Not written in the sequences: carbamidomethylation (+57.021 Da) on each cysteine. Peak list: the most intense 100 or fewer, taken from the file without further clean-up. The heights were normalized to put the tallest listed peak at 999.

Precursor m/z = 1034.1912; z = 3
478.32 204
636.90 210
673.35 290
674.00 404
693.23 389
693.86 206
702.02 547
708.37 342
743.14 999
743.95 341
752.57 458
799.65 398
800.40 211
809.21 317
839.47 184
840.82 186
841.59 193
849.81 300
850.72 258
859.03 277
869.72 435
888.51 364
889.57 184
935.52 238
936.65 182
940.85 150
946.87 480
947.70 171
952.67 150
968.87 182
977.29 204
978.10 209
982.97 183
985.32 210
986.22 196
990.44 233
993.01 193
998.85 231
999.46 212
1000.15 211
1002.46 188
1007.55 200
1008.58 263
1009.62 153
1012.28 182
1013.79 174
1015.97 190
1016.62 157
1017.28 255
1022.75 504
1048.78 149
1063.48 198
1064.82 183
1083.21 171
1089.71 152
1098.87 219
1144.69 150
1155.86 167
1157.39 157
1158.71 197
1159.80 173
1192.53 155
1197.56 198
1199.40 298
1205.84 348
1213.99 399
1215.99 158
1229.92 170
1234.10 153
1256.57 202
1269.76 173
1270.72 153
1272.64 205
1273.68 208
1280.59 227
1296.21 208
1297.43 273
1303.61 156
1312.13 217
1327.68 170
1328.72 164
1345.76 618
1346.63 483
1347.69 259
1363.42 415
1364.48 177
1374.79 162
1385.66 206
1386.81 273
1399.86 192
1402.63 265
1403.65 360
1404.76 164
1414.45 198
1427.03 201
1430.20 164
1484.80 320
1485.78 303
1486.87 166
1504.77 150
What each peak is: 478.32 y(4)+, 708.37 y(6)+ +TE, 935.52 y(8)+ +NI, 1063.48 y(9)+ +Q, 1345.76 y(12)+ +PGQ, 1402.63 y(13)+ +G, 702.02 y(13)++, 752.57 y(14)++ +T, 809.21 y(15)++ +L, 1213.99 y(22)++, 1272.64 b(11)+, 1484.80 b(13)+ +LV, 799.65 b(14)++ +L, 1312.13 b(24)++, 1327.68 y(12)-H2O+, 869.72 b(16)-H2O++, 1385.66 b(12)+ or y(13)-NH3+, 936.65 y(8)+ iso1, 1328.72 y(12)-H2O+ iso1, 1346.63 y(12)+ iso1, 1485.78 b(13)+ iso1
Candidates:
1. VMSDLQDEQILLVLTGPGQQNITEAMEK (confidence 90%)
PTMs: none; Elemental formula: C132H222N34O47S2; Calculated mass: 3099.5468 Da; Intensity explained: 27%; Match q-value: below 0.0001

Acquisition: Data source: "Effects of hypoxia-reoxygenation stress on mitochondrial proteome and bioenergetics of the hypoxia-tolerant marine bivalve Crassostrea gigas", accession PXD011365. Sample origin: Magallana gigas. Sample details: material: gill mitochondria; extract: phosphoprotein-enriched mitochondrial proteins. The peptides result from digestion with trypsin. Expect fragment mass errors of up to 0.5 m/z.